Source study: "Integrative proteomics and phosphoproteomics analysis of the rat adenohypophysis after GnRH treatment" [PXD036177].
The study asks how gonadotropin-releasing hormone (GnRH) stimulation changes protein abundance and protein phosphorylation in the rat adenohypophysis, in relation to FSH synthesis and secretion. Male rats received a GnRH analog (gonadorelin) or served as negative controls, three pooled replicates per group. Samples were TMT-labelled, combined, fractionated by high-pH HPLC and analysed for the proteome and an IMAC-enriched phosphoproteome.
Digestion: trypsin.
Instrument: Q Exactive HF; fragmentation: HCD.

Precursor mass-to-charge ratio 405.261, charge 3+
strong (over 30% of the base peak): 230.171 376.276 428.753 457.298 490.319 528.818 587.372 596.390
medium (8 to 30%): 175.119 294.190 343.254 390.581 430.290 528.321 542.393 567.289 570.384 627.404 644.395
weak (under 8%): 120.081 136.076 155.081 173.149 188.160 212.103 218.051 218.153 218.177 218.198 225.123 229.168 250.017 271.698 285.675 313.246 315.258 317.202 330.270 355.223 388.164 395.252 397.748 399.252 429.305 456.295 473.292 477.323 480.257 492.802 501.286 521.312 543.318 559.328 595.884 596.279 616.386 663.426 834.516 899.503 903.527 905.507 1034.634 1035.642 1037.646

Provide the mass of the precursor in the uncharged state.
Evaluating 3 × (m/z − 1.00728) gives 1212.761 Da.

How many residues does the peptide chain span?
7 amino acid residues.

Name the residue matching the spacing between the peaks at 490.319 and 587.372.
The observed gap, 97.053, agrees with the residue mass of proline (P), 97.053.

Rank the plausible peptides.
[TMT6plex]-LNIGPNK[TMT6plex]
Reliability: secure, 99%
Other contenders: -

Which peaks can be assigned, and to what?
457.298 is b2 | 230.171 is cleaved tag | 376.276 is y1 | 490.319 is y2 | 587.372 is y3 | 627.404 is b4 | 294.190 is y3^2 | 343.254 is b1 | 570.384 is b3 | 542.393 is a3 | 644.395 is y4 | 473.292 is y2-NH3 | 285.675 is y3-NH3^2 | 315.258 is a1 | 429.305 is a2

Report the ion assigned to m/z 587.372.
The ion y3 gives the peak at m/z 587.372; it corresponds to the last 3 residues (PNK), charge 1+.

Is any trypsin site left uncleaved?
It has none.